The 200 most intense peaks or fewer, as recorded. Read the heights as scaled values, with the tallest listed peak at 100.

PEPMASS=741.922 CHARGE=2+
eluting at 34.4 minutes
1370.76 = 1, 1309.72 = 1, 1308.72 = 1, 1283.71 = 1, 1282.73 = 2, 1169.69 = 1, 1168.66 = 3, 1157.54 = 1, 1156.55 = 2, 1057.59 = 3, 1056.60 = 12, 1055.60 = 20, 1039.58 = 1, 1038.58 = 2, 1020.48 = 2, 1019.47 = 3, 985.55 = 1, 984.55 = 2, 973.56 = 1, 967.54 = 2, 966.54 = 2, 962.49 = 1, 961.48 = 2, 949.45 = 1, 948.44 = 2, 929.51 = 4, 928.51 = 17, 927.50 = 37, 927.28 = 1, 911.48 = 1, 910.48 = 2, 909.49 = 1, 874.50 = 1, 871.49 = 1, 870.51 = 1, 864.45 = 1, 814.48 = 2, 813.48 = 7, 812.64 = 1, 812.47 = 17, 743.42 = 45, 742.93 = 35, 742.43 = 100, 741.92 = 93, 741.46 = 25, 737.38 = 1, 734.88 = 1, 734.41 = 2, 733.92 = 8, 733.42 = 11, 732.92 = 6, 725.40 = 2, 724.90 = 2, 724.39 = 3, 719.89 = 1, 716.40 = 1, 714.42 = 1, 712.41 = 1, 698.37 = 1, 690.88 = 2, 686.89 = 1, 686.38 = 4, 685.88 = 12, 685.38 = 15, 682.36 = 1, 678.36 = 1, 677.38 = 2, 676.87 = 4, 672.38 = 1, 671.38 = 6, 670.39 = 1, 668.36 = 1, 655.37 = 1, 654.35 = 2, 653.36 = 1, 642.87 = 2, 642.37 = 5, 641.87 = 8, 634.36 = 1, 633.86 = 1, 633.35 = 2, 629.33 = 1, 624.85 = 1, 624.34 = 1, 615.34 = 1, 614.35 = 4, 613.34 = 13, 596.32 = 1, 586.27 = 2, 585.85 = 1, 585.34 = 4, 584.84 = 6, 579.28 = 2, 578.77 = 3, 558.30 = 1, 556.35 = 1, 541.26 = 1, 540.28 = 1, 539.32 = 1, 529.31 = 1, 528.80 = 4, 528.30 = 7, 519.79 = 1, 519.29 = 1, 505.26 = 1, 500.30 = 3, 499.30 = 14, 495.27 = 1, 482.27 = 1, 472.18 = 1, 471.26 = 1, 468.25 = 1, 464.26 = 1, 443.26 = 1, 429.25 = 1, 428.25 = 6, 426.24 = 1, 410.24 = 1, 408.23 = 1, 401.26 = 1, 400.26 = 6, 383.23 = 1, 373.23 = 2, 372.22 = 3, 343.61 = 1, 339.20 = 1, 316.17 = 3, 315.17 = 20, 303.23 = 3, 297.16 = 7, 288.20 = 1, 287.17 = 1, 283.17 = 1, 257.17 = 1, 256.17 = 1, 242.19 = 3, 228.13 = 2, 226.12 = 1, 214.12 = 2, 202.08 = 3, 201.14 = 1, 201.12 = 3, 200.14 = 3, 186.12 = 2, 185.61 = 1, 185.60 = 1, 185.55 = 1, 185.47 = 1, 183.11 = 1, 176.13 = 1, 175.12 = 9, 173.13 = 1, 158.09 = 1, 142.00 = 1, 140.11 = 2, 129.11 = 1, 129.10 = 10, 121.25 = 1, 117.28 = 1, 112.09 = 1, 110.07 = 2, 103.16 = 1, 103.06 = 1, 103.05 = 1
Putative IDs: {"ISNLKDAKNPNLR": "confident"}
Modified residues: none
Protein's organism: Homo sapiens
Observed mass: 1481.829 Da
Residues the ladder does not order: A7-K8, P10-N11
Annotated peaks:
m/z 112.09: imm R-NH3
m/z 129.11: imm R
m/z 158.09: y1-NH3
m/z 173.13: a2
m/z 175.12: y1
m/z 176.13: y1+i
m/z 183.11: b2-H2O
m/z 200.14: int(AK)
m/z 201.12: b2
m/z 201.14: int(AK)+i
m/z 202.08: int(SN)
m/z 228.13: int(NL)
m/z 242.19: int(LK)
m/z 287.17: a3
m/z 288.20: y2
m/z 297.16: b3-H2O
m/z 315.17: b3
m/z 316.17: b3+i
m/z 400.26: a4
m/z 401.26: a4+i
m/z 410.24: b4-H2O
m/z 428.25: b4
m/z 429.25: b4+i
m/z 443.26: int(SNLK)
m/z 464.26: y8^2
m/z 471.26: int(NLKD)
m/z 482.27: y4-NH3
m/z 499.30: y4
m/z 500.30: y4+i
m/z 519.29: y9-H2O^2
m/z 519.79: y9-NH3^2
m/z 528.30: y9^2
m/z 528.80: y9^2+i
m/z 529.31: y9^2+2i
m/z 539.32: b5-NH3
m/z 556.35: b5
m/z 584.84: y10^2
m/z 585.34: y10^2+i
m/z 585.85: y10^2+2i
m/z 596.32: y5-NH3
m/z 613.34: y5
m/z 614.35: y5+i
m/z 615.34: y5+2i
m/z 633.35: y11-NH3^2
m/z 633.86: y11-NH3^2+i
m/z 634.36: y11-NH3^2+2i
m/z 641.87: y11^2
m/z 642.37: y11^2+i
m/z 642.87: y11^2+2i
m/z 653.36: b6-H2O
m/z 654.35: b6-NH3
m/z 671.38: b6
m/z 672.38: b6+i
m/z 676.87: y12-NH3^2
m/z 677.38: y12-NH3^2+i
m/z 685.38: y12^2
m/z 685.88: y12^2+i
m/z 686.38: y12^2+2i
m/z 686.89: y12^2+3i
m/z 724.39: b7-H2O
m/z 725.40: b7-H2O+i
m/z 732.92: precursor-H2O^2
m/z 733.42: precursor-NH3^2
m/z 733.92: precursor-NH3^2+i
m/z 741.92: precursor^2
m/z 742.43: precursor^2+i
m/z 742.93: precursor^2+2i
m/z 812.47: y7
m/z 813.48: y7+i
m/z 814.48: y7+2i
m/z 870.51: b8
m/z 909.49: y8-H2O
m/z 910.48: y8-NH3
m/z 911.48: y8-NH3+i
m/z 927.50: y8
m/z 928.51: y8+i
m/z 929.51: y8+2i
m/z 966.54: b9-H2O
m/z 967.54: b9-H2O+i
m/z 984.55: b9
m/z 985.55: b9+i
m/z 1038.58: y9-NH3
m/z 1039.58: y9-NH3+i
m/z 1055.60: y9
m/z 1056.60: y9+i
m/z 1057.59: y9+2i
m/z 1282.73: y11
m/z 1308.72: b12
m/z 1309.72: b12+i

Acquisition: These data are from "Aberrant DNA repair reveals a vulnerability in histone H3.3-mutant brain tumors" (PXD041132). Organism of origin: Homo sapiens. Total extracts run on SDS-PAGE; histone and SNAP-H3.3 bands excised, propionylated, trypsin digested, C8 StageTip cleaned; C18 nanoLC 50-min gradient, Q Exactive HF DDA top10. Experimental condition: strain: U2OS; material: cells (histone gel bands from total extract). Enzymatic digestion was performed using trypsin. Which instrument and fragmentation? Q Exactive HF and HCD.